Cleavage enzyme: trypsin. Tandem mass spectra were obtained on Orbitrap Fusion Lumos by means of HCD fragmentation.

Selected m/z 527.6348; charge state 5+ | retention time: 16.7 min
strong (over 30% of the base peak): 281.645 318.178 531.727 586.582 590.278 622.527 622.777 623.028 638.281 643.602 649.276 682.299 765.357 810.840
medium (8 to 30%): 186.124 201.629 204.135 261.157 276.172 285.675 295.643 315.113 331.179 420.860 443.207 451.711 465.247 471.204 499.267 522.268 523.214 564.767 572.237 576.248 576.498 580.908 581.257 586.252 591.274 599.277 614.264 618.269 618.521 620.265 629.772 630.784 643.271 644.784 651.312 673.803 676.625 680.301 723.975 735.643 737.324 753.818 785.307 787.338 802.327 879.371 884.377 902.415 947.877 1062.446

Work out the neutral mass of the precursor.
It comes to 2633.138 Da, via (m/z − 1.00728) × 5.

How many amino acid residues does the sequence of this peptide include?
Residue count: 24.

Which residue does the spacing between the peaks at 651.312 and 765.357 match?
The interval measures 114.045 and matches asparagine (N), residue mass 114.043.

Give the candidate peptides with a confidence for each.
FKGPC(+57.02)VSTHNC(+57.02)ANVC(+57.02)HNEGFGGGK, 99%

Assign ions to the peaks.
y18^3 = 649.276; y4 = 318.178; y19^3 = 682.299; y8 = 765.357; y10^2 = 531.727; y16^3 = 586.582; b5 = 590.278; y12^2 = 638.281; y15^2 = 810.840; b5^2 = 295.643; y9 = 902.415; y6 = 522.268; y11^2 = 581.257; b11^2 = 644.784; b2 = 276.172; y9^2 = 451.711; b19^3 = 723.975; y17^3 = 620.265; b13^2 = 737.324; y7 = 651.312; y10 = 1062.446; y14^2 = 753.818; y13^2 = 673.803; y3 = 261.157; GPC(+57.02) internal = 315.113; y20^3 = 735.643; b12^2 = 680.301; y2 = 204.135; y5 = 465.247; y16^2 = 879.371; y2-H2O = 186.124; KGPC(+57.02) internal = 443.207; b10^2 = 564.767; y15-NH3^2 = 802.327; y10-NH3^2 = 523.214; y12-NH3^2 = 629.772